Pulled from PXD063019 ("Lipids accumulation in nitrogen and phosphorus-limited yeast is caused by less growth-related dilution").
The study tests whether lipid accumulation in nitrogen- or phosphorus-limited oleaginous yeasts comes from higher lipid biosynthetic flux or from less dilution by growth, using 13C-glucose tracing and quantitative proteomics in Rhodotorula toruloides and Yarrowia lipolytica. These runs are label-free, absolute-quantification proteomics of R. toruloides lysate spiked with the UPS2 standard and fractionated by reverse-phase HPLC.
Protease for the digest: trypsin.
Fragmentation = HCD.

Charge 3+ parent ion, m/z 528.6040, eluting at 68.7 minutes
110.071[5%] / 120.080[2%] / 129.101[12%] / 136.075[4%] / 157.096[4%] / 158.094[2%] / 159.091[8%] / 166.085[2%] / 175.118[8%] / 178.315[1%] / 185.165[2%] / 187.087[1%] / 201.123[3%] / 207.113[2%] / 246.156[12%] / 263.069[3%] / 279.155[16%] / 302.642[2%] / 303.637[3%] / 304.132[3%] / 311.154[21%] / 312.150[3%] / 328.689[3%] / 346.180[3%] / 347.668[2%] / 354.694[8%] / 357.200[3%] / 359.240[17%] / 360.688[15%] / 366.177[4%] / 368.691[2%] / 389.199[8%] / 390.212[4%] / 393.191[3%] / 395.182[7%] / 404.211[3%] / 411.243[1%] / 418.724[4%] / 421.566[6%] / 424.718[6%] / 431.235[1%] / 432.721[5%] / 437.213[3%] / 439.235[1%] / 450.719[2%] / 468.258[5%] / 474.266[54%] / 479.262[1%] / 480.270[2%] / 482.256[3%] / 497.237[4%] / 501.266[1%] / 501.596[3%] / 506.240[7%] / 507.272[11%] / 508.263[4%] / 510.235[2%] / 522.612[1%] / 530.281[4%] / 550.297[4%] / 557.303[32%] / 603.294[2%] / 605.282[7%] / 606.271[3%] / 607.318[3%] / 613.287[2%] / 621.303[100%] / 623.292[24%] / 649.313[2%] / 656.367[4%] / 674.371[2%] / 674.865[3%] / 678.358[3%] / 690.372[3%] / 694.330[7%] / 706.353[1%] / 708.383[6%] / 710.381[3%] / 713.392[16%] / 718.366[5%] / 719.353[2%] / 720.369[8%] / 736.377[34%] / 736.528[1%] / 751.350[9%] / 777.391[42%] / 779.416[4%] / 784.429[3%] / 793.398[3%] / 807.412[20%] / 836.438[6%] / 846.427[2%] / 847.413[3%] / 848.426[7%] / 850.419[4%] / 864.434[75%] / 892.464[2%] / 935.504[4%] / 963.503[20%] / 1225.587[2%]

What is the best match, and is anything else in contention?
WAHLDIAGVM(+15.99)DLAR [confident]

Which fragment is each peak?
110.071 [imm. H]; 129.101 [internal GV-CO]; 157.096 [internal GV]; 158.094 [y1-NH3]; 159.091 [imm. W]; 175.118 [y1]; 246.156 [y2]; 263.069 [internal M(+15.99)D]; 279.155 [y5-CH4SO^2+]; 302.642 [y5-NH3^2+]; 304.132 [internal GVM(+15.99)]; 311.154 [y5^2+]; 312.150 [b5^2+]; 328.689 [y6-CH4SO^2+]; 357.200 [y7-CH4SO^2+]; 359.240 [y3]; 360.688 [y6^2+]; 366.177 [internal HLD]; 368.691 [b6^2+]; 389.199 [y7^2+]; 395.182 [b3]; 404.211 [b7^2+]; 424.718 [y8^2+]; 432.721 [b8^2+]; 437.213 [internal AHLD]; 474.266 [y4]; 479.262 [internal HLDI]; 480.270 [a4]; 482.256 [b9^2+]; 507.272 [precursor-CH4SO^3+]; 508.263 [b4]; 557.303 [y5-CH4SO]; 603.294 [y5-H2O]; 605.282 [b5-H2O]; 613.287 [b11^2+]; 621.303 [y5]; 623.292 [b5]; 656.367 [y6-CH4SO]; 708.383 [a6]; 713.392 [y7-CH4SO]; 718.366 [b6-H2O]; 720.369 [y6]; 736.377 [b6]; 777.391 [y7]; 779.416 [a7]; 784.429 [y8-CH4SO]; 807.412 [b7]; 836.438 [a8]; 846.427 [b8-H2O]; 848.426 [y8]; 864.434 [b8]; 935.504 [a9]; 963.503 [b9]

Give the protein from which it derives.
Cytosol aminopeptidase family, catalytic domain-domain containing protein (AAT19DRAFT_12096, A0A2T0AFA6, Rhodotorula toruloides), residues 485 to 498; it is shared, with other genes numbering 3.

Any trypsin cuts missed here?
There are none.